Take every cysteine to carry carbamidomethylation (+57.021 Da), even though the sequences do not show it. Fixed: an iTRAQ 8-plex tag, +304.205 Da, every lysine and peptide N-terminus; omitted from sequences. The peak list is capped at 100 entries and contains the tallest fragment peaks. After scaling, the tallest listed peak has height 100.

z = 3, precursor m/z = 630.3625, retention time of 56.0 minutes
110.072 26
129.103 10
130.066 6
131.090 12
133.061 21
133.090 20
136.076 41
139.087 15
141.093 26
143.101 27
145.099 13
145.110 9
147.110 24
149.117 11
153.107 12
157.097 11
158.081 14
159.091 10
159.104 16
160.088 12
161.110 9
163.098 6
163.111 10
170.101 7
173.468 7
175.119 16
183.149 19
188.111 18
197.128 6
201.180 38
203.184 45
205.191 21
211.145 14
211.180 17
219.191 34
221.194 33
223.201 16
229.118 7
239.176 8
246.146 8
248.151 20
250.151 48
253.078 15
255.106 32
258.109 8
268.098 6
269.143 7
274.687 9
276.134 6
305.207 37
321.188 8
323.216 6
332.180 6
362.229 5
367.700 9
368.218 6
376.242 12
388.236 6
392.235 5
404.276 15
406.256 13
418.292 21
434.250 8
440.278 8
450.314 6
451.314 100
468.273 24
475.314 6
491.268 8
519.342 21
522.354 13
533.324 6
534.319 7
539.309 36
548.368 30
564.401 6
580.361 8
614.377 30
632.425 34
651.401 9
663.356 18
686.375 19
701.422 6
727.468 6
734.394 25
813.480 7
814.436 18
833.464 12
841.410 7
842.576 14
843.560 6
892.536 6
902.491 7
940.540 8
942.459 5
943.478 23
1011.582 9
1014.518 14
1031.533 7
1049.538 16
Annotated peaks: 451.314: y(1); 614.377: y(2); 727.468: y(3); 406.256: b(1); 534.319: b(2); 663.356: b(3); 734.394: b(4); 833.464: b(5); 1049.538: b(7); 902.491: b(6)-H2O; 1031.533: b(7)-H2O; 136.076: immonium Y
Suggested sequence: TQEAVSELIYK (prob. 99%)
Theoretical neutral mass: 1888.0767 Da; Precursor error: -5.8 ppm; Bonds covered: 9 of 10; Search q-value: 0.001; Measured neutral mass: 1888.066 Da; Residues whose order the peaks leave open: S6-E7

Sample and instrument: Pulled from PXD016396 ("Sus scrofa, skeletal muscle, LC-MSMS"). Organism(s): Sus scrofa domesticus. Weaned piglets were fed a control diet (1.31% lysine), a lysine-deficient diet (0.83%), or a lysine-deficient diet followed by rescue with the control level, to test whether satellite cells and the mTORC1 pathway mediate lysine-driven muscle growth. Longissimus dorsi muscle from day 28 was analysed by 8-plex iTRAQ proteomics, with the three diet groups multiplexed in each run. Peptides were generated by digestion with trypsin. Fragmentation was carried out by HCD, with Orbitrap Fusion as the instrument.